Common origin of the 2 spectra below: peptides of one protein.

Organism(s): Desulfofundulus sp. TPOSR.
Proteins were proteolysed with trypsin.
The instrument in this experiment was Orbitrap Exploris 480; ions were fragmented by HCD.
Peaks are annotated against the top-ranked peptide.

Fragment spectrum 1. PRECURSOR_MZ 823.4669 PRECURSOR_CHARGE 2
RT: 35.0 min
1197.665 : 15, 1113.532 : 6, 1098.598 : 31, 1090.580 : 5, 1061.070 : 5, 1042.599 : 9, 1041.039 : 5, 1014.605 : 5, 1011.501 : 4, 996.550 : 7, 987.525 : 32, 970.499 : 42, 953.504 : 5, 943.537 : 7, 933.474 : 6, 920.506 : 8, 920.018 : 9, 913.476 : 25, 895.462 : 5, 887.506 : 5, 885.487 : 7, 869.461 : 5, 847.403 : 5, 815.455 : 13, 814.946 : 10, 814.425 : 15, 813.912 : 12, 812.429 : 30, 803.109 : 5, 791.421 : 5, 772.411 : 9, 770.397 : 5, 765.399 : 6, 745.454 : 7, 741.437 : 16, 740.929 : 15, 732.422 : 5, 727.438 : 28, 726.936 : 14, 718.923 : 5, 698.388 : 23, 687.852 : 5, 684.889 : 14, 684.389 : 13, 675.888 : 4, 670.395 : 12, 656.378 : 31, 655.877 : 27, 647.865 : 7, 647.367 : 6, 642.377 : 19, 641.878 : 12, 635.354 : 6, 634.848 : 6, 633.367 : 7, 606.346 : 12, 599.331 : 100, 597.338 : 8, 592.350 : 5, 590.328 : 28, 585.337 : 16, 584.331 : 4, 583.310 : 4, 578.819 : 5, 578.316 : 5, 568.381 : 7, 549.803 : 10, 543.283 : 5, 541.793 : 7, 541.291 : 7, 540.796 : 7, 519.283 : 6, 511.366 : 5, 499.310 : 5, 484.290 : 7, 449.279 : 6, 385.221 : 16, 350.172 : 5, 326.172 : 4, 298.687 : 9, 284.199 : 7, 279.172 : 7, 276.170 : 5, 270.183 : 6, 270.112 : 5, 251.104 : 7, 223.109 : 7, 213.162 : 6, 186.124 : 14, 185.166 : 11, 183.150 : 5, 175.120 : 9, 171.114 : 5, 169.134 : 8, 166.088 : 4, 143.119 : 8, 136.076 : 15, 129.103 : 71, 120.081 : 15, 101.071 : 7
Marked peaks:
m/z 120.081: F immonium
m/z 166.088: y1
m/z 270.183: int. VIG
m/z 279.172: y2
m/z 284.199: int. IGL
m/z 385.221: b3
m/z 449.279: y4
m/z 484.290: b4
m/z 540.796: b10-H2O²⁺
m/z 541.291: b10-NH3²⁺
m/z 541.793: b10-NH3²⁺ 13C
m/z 549.803: b10²⁺
m/z 590.328: b11-H2O²⁺
m/z 599.331: b11²⁺
m/z 647.367: b12-NH3²⁺
m/z 647.865: b12-NH3²⁺ 13C
m/z 655.877: b12²⁺
m/z 656.378: b12²⁺ 13C
m/z 670.395: a6
m/z 684.389: b13²⁺
m/z 684.889: b13²⁺ 13C
m/z 698.388: b6
m/z 732.422: b14-NH3²⁺
m/z 740.929: b14²⁺
m/z 741.437: b14²⁺ 13C
m/z 812.429: b7
m/z 885.487: a8
m/z 895.462: b8-H2O
m/z 913.476: b8
m/z 970.499: b9
m/z 1098.598: b10
m/z 1197.665: b11
Assignment: RIDVDVNTGKVIGLF
Chance of being right: 99%

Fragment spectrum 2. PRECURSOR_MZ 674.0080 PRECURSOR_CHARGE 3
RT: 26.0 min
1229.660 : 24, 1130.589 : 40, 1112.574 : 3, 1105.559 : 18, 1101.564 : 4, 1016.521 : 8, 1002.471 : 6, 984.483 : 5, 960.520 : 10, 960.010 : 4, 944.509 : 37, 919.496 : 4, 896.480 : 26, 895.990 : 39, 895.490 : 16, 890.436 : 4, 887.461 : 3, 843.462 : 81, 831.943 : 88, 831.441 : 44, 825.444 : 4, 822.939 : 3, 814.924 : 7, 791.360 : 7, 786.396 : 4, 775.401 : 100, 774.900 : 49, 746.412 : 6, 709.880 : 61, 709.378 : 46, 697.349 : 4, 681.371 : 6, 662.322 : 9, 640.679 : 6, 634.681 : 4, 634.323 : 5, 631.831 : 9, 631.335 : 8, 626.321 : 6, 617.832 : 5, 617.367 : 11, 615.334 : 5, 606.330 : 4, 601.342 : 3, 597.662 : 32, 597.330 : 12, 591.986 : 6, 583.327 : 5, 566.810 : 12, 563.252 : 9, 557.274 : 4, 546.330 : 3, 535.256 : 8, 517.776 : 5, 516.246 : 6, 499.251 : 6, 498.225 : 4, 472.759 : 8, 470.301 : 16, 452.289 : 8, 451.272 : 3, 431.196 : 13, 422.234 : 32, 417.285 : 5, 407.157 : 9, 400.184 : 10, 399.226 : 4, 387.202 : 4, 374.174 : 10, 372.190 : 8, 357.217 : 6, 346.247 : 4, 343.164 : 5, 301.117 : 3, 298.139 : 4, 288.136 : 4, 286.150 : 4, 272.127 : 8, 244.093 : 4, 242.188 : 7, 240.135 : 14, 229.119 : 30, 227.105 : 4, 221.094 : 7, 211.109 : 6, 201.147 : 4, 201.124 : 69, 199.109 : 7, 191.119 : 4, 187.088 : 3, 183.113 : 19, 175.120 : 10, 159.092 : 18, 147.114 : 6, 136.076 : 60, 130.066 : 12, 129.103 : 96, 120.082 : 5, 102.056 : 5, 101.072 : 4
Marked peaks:
m/z 102.056: a1
m/z 129.103: y1-H2O
m/z 136.076: Y immonium
m/z 147.114: y1
m/z 159.092: W immonium
m/z 201.124: a2
m/z 211.109: b2-H2O
m/z 229.119: b2
m/z 244.093: int. GAD
m/z 272.127: int. DGV
m/z 298.139: int. PEA
m/z 301.117: int. GADG
m/z 343.164: int. ADGV
m/z 346.247: y3
m/z 374.174: b3-H2O
m/z 387.202: int. VWT
m/z 407.157: int. YGAD
m/z 417.285: y4
m/z 422.234: y8²⁺
m/z 431.196: b4-H2O
m/z 472.759: y9²⁺
m/z 498.225: int. PEAEA
m/z 546.330: y5
m/z 606.330: y11-H2O²⁺
m/z 615.334: y11²⁺
m/z 617.367: y6
m/z 626.321: int. PEAEAK
m/z 746.412: y7
m/z 791.360: b8
m/z 814.924: y16²⁺
m/z 825.444: y8-H2O
m/z 843.462: y8
m/z 887.461: y17-H2O²⁺
m/z 890.436: b9
m/z 944.509: y9
m/z 1112.574: y10-H2O
m/z 1130.589: y10
m/z 1229.660: y11
Assignment: EVYGADGVVWTPEAEAKAK
Chance of being right: 99%

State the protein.
Formate--tetrahydrofolate ligase (fhs, A0A1M6DXT7, Desulfofundulus thermosubterraneus).

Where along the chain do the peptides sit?
EVYGADGVVWTPEAEAKAK (482-500), RIDVDVNTGKVIGLF (572-586).

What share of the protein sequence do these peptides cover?
6% coverage, from 34 of 586 residues.